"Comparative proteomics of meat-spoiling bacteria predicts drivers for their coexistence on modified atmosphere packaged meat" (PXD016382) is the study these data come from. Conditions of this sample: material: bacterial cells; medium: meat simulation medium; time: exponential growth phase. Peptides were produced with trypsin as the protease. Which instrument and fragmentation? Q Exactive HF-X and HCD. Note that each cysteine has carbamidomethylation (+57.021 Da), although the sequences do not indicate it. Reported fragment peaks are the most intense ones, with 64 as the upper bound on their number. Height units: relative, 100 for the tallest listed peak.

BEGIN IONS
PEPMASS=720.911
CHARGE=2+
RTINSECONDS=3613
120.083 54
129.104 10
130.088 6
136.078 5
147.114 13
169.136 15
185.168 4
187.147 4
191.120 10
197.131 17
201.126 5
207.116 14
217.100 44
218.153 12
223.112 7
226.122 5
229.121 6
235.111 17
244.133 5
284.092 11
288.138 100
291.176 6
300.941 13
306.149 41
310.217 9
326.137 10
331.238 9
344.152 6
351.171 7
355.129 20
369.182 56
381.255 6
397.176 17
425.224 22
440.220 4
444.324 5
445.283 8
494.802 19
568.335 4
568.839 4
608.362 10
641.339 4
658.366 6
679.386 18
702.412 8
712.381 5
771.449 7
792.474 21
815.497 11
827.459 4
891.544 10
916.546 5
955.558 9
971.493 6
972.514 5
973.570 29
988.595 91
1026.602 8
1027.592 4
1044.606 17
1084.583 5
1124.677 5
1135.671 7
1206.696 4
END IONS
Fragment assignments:
imm. F	120.083
y1-H2O	129.104
y1-NH3	130.088
imm. Y	136.078
y1	147.114
internal PV-CO	169.136
internal PV	197.131
y2-NH3	201.126
a2	207.116
b2-H2O	217.100
y2	218.153
b2	235.111
b3-H2O	288.138
b3	306.149
internal PVL	310.217
y3	331.238
internal PVLA	381.255
y4	445.283
y9++	494.802
y10++	568.335
y10++ isotope	568.839
internal PVLAYN	658.366
y6	679.386
y7	792.474
y8	891.544
y9	988.595
y10	1135.671
y11	1206.696
Hits:
1. FSAFPVLAYNLAK - high, 99%
Calculated mass: 1439.7813 Da
Matched intensity: 61%
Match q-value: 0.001
Protein: APC family permease (RAK27_02415, A0AAW9JLT1)
Position in protein: 318-330
Precursor neutral mass: 1439.807 Da